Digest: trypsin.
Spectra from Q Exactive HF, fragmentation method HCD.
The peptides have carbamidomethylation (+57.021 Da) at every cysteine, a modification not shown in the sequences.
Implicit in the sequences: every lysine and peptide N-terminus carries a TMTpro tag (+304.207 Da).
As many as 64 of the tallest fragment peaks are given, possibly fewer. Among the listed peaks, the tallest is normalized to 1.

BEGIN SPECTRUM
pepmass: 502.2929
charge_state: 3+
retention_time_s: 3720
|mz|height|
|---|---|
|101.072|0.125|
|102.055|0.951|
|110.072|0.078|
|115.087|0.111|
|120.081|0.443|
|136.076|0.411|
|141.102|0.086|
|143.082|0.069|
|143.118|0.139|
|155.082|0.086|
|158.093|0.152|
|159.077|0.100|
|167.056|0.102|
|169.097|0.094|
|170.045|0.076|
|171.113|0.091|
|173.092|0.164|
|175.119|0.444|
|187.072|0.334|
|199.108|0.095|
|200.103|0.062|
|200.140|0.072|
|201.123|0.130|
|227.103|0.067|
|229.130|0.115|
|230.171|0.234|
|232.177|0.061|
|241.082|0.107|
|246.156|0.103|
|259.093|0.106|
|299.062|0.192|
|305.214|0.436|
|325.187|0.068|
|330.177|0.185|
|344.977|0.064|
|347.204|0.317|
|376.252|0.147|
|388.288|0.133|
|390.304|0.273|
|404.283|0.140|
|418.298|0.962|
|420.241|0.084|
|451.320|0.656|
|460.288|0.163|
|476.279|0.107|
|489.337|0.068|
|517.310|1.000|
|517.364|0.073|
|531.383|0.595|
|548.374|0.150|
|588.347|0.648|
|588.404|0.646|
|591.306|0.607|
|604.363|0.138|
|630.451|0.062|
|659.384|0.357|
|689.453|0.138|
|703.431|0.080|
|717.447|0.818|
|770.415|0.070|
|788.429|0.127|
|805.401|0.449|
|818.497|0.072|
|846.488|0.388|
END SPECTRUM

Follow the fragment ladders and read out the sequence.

The precursor is at m/z 502.2929, its charge is 3+, and its neutral mass is 1503.857 Da.

Start at 19.018 (water plus a proton) and follow the y series from the C-terminus:
y1 175.119: +156.101 = R
y2 246.156: +71.037 = A
y3 347.204: +101.048 = T
y4 460.288: +113.084 = L/I
y5 517.310: +57.022 = G
y6 588.347: +71.037 = A
y7 659.384: +71.037 = A
y8 788.429: +129.045 = E
Delta mass, final y ion to intact peptide (MH+): 716.44 = a gap of unknown composition

b-ion ladder, read starting at the N-terminus, from a single proton (1.007):
b1 418.298: +417.291 = L/I with the terminal +304.21
b2 531.383: +113.085 = L/I
b3 588.404: +57.021 = G
b4 717.447: +129.043 = E
b5 846.488: +129.041 = E

The matched peptide reads LLGEEAAGITAR and has a calculated mass of 1503.858 Da. Note that the steps do not separate L from I.

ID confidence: very high, 99%
Peak labels:
* 517.310 = y5
* 418.298 = b1
* 102.055 = immonium E
* 717.447 = b4
* 588.347 = y6
* 588.404 = b3
* 531.383 = b2
* 175.119 = y1
* 305.214 = intact tag
* 846.488 = b5
* 659.384 = y7
* 187.072 = int(GE)
* 347.204 = y3
* 390.304 = a1
* 330.177 = y3-NH3
* 173.092 = int(TA)
* 460.288 = y4
* 158.093 = y1-NH3
* 143.118 = int(LG-CO)
* 689.453 = a4
* 788.429 = y8
* 229.130 = y2-NH3
* 115.087 = int(AA-CO)
* 241.082 = int(EE-H2O)
* 259.093 = int(EE)
* 246.156 = y2
* 159.077 = int(GE-CO)
* 171.113 = int(LG)
* 155.082 = int(TA-H2O)
* 818.497 = a5
* 770.415 = y8-H2O
* 143.082 = int(AA)
* 200.103 = int(AAG)